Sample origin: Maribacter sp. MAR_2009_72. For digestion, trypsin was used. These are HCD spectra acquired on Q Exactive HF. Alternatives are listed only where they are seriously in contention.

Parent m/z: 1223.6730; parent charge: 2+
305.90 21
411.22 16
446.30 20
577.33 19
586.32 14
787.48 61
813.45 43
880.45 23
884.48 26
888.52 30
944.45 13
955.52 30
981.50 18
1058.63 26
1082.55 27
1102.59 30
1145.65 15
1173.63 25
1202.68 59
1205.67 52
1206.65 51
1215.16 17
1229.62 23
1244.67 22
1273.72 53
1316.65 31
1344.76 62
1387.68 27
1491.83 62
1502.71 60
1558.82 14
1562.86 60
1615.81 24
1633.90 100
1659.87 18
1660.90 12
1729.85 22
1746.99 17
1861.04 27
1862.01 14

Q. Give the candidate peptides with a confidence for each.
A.
1. TKEVQNIAAFAAGSGITPIMSIVK (prob. 99%)

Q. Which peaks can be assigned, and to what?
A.
446.30: y4
577.33: y5
787.48: y7
888.52: y8
1058.63: y10
1145.65: y11
1202.68: y12
1273.72: y13
1344.76: y14
1491.83: y15
1562.86: y16
1633.90: y17
1746.99: y18
1861.04: y19
586.32: b5
813.45: b7
884.48: b8
955.52: b9
1102.59: b10
1173.63: b11
1244.67: b12
1558.82: b16
1659.87: b17
1215.16: precursor-NH3(2+)

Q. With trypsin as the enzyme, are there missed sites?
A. The peptide has 1, after K2.

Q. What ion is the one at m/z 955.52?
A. That peak, m/z 955.52, is b9: the first 9 residues (TKEVQNIAA), charge 1+.

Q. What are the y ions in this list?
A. y4, y5, y7, y8, y10, y11, y12, y13, y14, y15, y16, y17, y18 and y19.